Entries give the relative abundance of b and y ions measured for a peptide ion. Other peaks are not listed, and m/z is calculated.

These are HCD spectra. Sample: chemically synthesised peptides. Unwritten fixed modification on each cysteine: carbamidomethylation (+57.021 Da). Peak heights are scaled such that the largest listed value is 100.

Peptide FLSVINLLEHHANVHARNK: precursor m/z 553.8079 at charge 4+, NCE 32
```
Masse 147.113 Int. 7 "y1"
Masse 242.145 Int. 2 "y6+++"
Masse 261.156 Int. 42 "y2"
Masse 261.160 Int. 42 "b2"
Masse 313.180 Int. 2 "y5++"
Masse 348.192 Int. 9 "b3"
Masse 417.257 Int. 2 "y3"
Masse 419.736 Int. 2 "y7++"
Masse 455.254 Int. 4 "y8++"
Masse 475.920 Int. 2 "y12+++"
Masse 488.294 Int. 8 "y4"
Masse 513.615 Int. 6 "y13+++"
Masse 523.784 Int. 12 "y9++"
Masse 551.629 Int. 16 "y14+++"
Masse 589.324 Int. 52 "y15+++"
Masse 592.313 Int. 22 "y10++"
Masse 622.347 Int. 13 "y16+++"
Masse 625.353 Int. 10 "y5"
Masse 651.357 Int. 100 "y17+++"
Masse 651.359 Int. 100 "b17+++"
Masse 652.362 Int. 22 "b11++"
Masse 656.835 Int. 25 "y11++"
Masse 674.387 Int. 3 "b6"
Masse 689.052 Int. 11 "y18+++"
Masse 713.377 Int. 53 "y12++"
Masse 724.421 Int. 4 "y6"
Masse 769.919 Int. 26 "y13++"
Masse 826.940 Int. 65 "y14++"
Masse 838.464 Int. 5 "y7"
Masse 883.482 Int. 46 "y15++"
Masse 909.501 Int. 5 "y8"
Masse 1046.560 Int. 4 "y9"
```

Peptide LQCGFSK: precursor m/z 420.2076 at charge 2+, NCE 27
```
Masse 147.113 Int. 50 "y1"
Masse 234.145 Int. 24 "y2"
Masse 242.150 Int. 36 "b2"
Masse 363.666 Int. 12 "y6++"
Masse 438.235 Int. 20 "y4"
Masse 598.265 Int. 100 "y5"
Masse 726.324 Int. 32 "y6"
```

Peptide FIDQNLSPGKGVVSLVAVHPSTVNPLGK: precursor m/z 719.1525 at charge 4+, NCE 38
```
Masse 147.113 Int. 16 "y1"
Masse 204.134 Int. 45 "y2"
Masse 261.160 Int. 11 "b2"
Masse 317.218 Int. 6 "y3"
Masse 376.187 Int. 7 "b3"
Masse 414.271 Int. 62 "y4"
Masse 456.761 Int. 10 "y9++"
Masse 504.245 Int. 5 "b4"
Masse 525.291 Int. 13 "y10++"
Masse 528.314 Int. 17 "y5"
Masse 610.343 Int. 5 "y12++"
Masse 618.288 Int. 7 "b5"
Masse 627.382 Int. 5 "y6"
Masse 653.718 Int. 5 "y20+++"
Masse 659.878 Int. 3 "y13++"
Masse 716.420 Int. 3 "y14++"
Masse 728.430 Int. 7 "y7"
Masse 731.372 Int. 3 "b6"
Masse 759.936 Int. 6 "y15++"
Masse 815.462 Int. 12 "y8"
Masse 912.515 Int. 100 "y9"
Masse 980.073 Int. 12 "y20++"
Masse 1049.574 Int. 22 "y10"
Masse 1148.642 Int. 6 "y11"
Masse 1219.679 Int. 9 "y12"
Masse 1318.748 Int. 4 "y13"
Masse 1518.864 Int. 6 "y15"
```

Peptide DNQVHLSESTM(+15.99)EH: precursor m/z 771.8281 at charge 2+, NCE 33
```
Masse 156.077 Int. 100 "y1"
Masse 230.077 Int. 11 "b2"
Masse 285.119 Int. 9 "y2"
Masse 358.136 Int. 32 "b3"
Masse 432.155 Int. 6 "y3"
Masse 457.204 Int. 12 "b4"
Masse 543.730 Int. 15 "y9++"
Masse 594.263 Int. 22 "b5"
Masse 620.234 Int. 5 "y5"
Masse 707.347 Int. 17 "b6"
Masse 836.309 Int. 17 "y7"
Masse 949.393 Int. 11 "y8"
Masse 1086.452 Int. 12 "y9"
```

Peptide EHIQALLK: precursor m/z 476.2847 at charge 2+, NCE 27
```
Masse 147.113 Int. 48 "y1"
Masse 260.197 Int. 30 "y2"
Masse 267.109 Int. 70 "b2"
Masse 290.148 Int. 1 "b5++"
Masse 343.234 Int. 1 "y6++"
Masse 346.690 Int. 1 "b6++"
Masse 373.281 Int. 11 "y3"
Masse 380.193 Int. 21 "b3"
Masse 411.763 Int. 67 "y7++"
Masse 444.318 Int. 27 "y4"
Masse 508.251 Int. 5 "b4"
Masse 572.377 Int. 54 "y5"
Masse 579.289 Int. 20 "b5"
Masse 685.461 Int. 100 "y6"
Masse 692.373 Int. 26 "b6"
Masse 805.457 Int. 7 "b7"
Masse 822.520 Int. 1 "y7"
```

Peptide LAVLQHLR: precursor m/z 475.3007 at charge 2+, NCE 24
```
Masse 185.128 Int. 29 "b2"
Masse 383.240 Int. 100 "y6++"
Masse 418.759 Int. 27 "y7++"
Masse 553.320 Int. 37 "y4"
Masse 666.405 Int. 37 "y5"
Masse 765.473 Int. 26 "y6"
```